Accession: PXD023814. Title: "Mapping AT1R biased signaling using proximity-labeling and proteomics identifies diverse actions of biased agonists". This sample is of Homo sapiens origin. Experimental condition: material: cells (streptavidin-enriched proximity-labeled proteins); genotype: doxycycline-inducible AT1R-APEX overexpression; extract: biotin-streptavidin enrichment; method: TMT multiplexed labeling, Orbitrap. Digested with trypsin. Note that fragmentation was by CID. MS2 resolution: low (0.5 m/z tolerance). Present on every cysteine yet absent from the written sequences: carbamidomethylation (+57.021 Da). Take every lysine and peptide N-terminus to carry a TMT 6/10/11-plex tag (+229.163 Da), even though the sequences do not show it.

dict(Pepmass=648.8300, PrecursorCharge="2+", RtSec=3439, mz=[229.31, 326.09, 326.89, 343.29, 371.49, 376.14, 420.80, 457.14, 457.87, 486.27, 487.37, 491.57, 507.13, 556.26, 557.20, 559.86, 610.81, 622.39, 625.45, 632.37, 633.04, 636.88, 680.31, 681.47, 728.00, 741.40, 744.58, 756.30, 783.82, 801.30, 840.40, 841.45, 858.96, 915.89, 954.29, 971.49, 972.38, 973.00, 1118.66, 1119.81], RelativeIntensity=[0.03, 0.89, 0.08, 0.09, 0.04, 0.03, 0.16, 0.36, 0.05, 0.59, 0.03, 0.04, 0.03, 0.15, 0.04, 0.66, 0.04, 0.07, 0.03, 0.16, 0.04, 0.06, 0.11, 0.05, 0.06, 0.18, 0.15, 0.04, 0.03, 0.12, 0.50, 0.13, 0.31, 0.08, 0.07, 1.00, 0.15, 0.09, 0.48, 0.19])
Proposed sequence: LPTAEVMFC [0.99]
Modifications: only the fixed ones; Chemical formula: C55[13C]4H94N11[15N]O16S2; Error: -0.2 ppm; Bonds covered: 6 of 8; Source protein: PDZ domain-containing protein GIPC1 (GIPC1, O14908); Position in protein: 92-100; Measured neutral mass: 1295.645 Da; Specificity: one end was not made by the enzyme
Assignments: 326.09 [y2]; 343.29 [b1]; 457.14 [y3]; 556.26 [y4]; 557.20 [y4 13C]; 741.40 [b5]; 756.30 [y6]; 840.40 [b6]; 841.45 [b6 13C]; 954.29 [y8]; 971.49 [b7]; 972.38 [b7 13C]; 1118.66 [b8]; 1119.81 [b8 13C]